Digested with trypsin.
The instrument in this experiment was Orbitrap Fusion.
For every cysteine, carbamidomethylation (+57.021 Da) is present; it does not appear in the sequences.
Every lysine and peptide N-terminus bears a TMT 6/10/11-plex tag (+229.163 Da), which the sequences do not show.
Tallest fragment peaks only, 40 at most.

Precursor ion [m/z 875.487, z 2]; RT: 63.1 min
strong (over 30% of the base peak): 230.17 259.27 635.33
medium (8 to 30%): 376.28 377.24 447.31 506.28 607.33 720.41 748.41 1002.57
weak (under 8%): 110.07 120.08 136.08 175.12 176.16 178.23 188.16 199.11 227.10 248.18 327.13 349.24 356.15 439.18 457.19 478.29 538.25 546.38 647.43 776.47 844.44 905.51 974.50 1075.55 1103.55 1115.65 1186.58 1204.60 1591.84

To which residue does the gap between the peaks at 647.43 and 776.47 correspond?
Here the gap is 129.04, a match for glutamate (E) with its residue mass of 129.04.

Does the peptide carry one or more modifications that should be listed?
No, nothing to report.

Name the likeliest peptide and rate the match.
FEELPEETVAK
Confidence: almost certain

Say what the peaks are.
376.28 [y1]; 447.31 [y2]; 546.38 [y3]; 647.43 [y4]; 776.47 [y5]; 905.51 [y6]; 1002.57 [y7]; 1115.65 [y8]; 377.24 [b1]; 506.28 [b2]; 635.33 [b3]; 748.41 [b4]; 974.50 [b6]; 1103.55 [b7]; 1204.60 [b8]; 1186.58 [b8-H2O]; 349.24 [a1]; 478.29 [a2]; 607.33 [a3]; 720.41 [a4]; 1075.55 [a7]; 199.11 [int(PE-CO)]; 227.10 [int(PE)]; 356.15 [int(PEE)]; 457.19 [int(PEET)]; 120.08 [imm F]; 230.17 [intact tag]